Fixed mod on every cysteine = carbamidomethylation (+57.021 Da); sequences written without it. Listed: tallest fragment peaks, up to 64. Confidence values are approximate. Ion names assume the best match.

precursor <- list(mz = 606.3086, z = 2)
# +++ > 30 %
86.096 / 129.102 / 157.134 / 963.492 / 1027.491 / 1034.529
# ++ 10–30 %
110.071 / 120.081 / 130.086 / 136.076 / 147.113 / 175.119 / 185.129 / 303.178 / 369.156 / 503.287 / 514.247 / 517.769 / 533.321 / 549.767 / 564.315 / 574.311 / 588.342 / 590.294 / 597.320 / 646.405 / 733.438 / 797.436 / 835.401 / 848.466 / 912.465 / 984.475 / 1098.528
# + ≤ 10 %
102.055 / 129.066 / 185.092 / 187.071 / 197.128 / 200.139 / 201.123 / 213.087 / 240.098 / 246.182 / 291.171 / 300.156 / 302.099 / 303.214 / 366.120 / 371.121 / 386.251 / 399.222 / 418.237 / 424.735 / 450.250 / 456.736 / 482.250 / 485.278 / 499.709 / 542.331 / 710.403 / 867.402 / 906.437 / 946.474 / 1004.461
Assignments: 147.113 is y(1) +K, 303.214 is y(2) +R, 450.250 is y(3) +M(ox), 597.320 is y(4) +F, 710.403 is y(5) +L, 797.436 is y(6) +S, 399.222 is y(6)++, 912.465 is y(7) +D, 456.736 is y(7)++, 1027.491 is y(8) +D, 514.247 is y(8)++, 1098.528 is y(9) +A, 549.767 is y(9)++, 185.129 is b(2) +IA, 300.156 is b(3) +D, 129.102 is y(1)-H2O, 130.086 is y(1)-NH3, 386.251 is y(3)-CH4SO, 533.321 is y(4)-CH4SO, 646.405 is y(5)-CH4SO, 733.438 is y(6)-CH4SO, 848.466 is y(7)-CH4SO, 424.735 is y(7)-CH4SO++, 963.492 is y(8)-CH4SO, 482.250 is y(8)-CH4SO++, 1034.529 is y(9)-CH4SO, 517.769 is y(9)-CH4SO++, 157.134 is a(2), 574.311 is prec-CH4SO++, 302.099 is internal-ADD, 86.096 is imm. L/I, 120.081 is imm. F
Proposed sequence: IADDSLFM(ox)RK (confidence 0.99)
Modifications: oxidation on M8
Chemical formula: C52H86N14O17S
Theoretical neutral mass: 1210.6016 Da
Precursor error: +0.9 ppm
Bond coverage: 9 of 9
Neutral mass: 1210.603 Da

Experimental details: The origin of the sample is Borreliella burgdorferi.